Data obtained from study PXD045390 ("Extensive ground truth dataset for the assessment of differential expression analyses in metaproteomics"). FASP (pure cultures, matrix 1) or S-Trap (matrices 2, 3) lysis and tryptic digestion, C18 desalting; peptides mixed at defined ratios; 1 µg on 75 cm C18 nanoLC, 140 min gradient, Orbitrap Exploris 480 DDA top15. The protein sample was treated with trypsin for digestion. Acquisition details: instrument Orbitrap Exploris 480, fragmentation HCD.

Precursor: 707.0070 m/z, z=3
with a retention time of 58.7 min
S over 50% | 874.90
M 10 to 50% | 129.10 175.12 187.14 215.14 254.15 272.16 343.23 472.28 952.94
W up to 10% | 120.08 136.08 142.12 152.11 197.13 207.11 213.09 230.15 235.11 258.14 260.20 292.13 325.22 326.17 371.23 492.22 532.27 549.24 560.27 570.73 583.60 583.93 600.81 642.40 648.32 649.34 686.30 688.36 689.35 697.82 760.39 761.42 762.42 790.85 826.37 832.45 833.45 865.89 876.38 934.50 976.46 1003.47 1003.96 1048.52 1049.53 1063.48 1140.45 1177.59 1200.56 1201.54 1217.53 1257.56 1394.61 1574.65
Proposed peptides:
1. LTGVPAGEHGHSSELDELDR (prob. 99%)
Calculated mass: 2117.9978 Da
Error: +0.7 ppm
Intensity explained: 65%
Observed mass: 2117.999 Da
Fragment assignments: 175.12 -> y1+ +R | 532.27 -> y4+ +ELD | 760.39 -> y6+ +LD | 976.46 -> y8+ +SE | 1063.48 -> y9+ +S | 1200.56 -> y10+ +H | 1257.56 -> y11+ +G | 697.82 -> y12++ +H | 790.85 -> y14++ +GE | 826.37 -> y15++ +A | 874.90 -> y16++ +P | 952.94 -> y18++ +GV | 1003.47 -> y19++ +T | 215.14 -> b2+ +LT | 272.16 -> b3+ +G | 371.23 -> b4+ +V | 865.89 -> y16-H2O++ | 197.13 -> b2-H2O+ | 254.15 -> b3-H2O+ | 187.14 -> a2+ | 343.23 -> a4+ | 258.14 -> internal-TGV | 492.22 -> internal-PAGEH